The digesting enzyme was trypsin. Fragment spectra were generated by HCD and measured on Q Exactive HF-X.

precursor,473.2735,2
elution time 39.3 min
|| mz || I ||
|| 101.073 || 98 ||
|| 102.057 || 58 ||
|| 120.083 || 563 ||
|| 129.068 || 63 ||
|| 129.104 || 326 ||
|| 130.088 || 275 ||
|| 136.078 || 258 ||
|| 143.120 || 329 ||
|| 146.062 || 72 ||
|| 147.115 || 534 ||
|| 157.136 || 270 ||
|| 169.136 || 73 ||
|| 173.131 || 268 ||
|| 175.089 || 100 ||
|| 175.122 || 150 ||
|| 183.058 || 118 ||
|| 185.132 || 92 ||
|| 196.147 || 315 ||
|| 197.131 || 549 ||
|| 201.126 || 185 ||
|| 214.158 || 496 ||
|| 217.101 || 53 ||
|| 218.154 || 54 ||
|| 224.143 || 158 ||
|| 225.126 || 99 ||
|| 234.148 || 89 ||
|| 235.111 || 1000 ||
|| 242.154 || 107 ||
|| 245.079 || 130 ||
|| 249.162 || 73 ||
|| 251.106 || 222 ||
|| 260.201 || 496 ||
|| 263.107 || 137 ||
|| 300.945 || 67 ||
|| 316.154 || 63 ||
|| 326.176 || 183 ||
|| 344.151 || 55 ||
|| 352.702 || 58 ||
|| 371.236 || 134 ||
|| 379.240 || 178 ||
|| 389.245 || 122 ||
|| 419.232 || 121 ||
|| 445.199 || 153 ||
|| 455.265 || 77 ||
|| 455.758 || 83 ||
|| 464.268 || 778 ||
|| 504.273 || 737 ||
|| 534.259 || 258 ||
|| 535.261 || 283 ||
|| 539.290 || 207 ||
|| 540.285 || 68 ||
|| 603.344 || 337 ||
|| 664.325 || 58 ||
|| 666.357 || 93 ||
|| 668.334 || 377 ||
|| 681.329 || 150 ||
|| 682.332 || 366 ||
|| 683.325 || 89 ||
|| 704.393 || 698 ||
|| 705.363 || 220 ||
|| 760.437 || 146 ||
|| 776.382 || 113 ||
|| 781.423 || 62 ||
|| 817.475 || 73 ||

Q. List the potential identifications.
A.
- QLTVDEIK	99%

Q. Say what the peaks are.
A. 464.268 is precursor-H2O++, 504.273 is y4, 704.393 is y6, 147.115 is y1, 214.158 is a2, 260.201 is y2, 668.334 is b6-H2O, 603.344 is y5, 129.104 is y1-H2O, 130.088 is y1-NH3, 173.131 is internal TV-CO, 539.290 is b5-H2O, 201.126 is internal TV, 326.176 is b3-NH3, 224.143 is b2-H2O, 445.199 is internal TVDE, 371.236 is y3-H2O, 245.079 is internal DE, 389.245 is y3, 242.154 is b2, 225.126 is b2-NH3, 101.073 is a1, 817.475 is y7, 316.154 is internal TVD, 781.423 is b7-H2O, 102.057 is imm E, 352.702 is y6++, 344.151 is internal VDE

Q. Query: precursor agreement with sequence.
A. Using the theoretical m/z of 473.2662, one obtains an error of +15.4 ppm.

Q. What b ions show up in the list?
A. b2.

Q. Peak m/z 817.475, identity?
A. m/z 817.475 is labelled y7, which refers to the last 7 residues (LTVDEIK), charge 1+.